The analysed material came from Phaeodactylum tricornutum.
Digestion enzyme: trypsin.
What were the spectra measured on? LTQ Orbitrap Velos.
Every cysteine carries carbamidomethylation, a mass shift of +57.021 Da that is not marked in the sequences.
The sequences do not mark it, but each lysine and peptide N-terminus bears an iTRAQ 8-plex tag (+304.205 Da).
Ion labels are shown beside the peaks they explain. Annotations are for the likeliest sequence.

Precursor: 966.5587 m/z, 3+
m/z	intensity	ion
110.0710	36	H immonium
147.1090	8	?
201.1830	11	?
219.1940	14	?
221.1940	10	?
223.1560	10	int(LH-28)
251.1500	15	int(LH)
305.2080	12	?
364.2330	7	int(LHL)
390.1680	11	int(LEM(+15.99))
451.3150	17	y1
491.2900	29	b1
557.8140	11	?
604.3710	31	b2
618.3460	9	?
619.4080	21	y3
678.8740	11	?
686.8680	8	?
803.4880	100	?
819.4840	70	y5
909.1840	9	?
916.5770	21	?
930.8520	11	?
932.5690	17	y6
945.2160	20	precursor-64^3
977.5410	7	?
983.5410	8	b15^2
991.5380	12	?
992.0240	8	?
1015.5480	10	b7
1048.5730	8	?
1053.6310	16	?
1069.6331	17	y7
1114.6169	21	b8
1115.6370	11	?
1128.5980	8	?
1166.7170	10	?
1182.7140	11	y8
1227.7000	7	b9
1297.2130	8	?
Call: WLPAGDAVLEM(+15.99)IVLHLP(+15.99)SPAK (confidence 0.40); WLPAGDAVLEM(+15.99)IVLH(+15.99)LPSPAK (confidence 0.30)